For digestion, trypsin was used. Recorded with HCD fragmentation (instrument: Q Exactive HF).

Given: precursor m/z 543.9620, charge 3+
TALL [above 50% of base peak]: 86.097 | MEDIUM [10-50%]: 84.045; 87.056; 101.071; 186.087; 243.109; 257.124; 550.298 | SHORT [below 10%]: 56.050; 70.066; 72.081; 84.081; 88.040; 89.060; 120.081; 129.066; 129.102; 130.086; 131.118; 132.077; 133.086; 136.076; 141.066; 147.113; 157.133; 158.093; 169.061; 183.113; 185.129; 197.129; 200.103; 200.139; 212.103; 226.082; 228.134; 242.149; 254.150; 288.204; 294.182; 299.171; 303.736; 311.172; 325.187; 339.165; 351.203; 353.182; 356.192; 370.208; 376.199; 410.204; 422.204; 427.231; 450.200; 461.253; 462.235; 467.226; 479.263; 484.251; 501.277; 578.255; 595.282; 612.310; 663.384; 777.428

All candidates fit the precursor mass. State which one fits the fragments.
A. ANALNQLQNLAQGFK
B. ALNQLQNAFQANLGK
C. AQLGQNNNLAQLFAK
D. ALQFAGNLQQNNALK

A, namely ANALNQLQNLAQGFK.

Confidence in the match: firm
Peak assignments: 84.05 imm Q-NH3, 84.08 imm K-NH3, 86.10 imm L/I, 87.06 imm N, 101.07 imm Q, 120.08 imm F, 129.10 y1-H2O, 130.09 y1-NH3, 147.11 y1, 157.13 internal AL-CO, 158.09 a2, 169.06 b2-NH3, 185.13 internal AL, 186.09 b2, 200.10 internal AQ, 200.14 internal LN-CO, 228.13 internal LN, 242.15 internal QL, 243.11 internal NQ, 257.12 b3, 294.18 y2, 299.17 internal NAL, 351.20 y3, 353.18 b4-NH3, 356.19 internal LNQ, 370.21 b4, 427.23 internal ALNQ, 461.25 y4-H2O, 462.24 y4-NH3, 467.23 b5-NH3, 479.26 y4, 484.25 b5, 501.28 y9-NH3++, 550.30 y5, 595.28 b6-NH3, 612.31 b6, 663.38 y6, 777.43 y7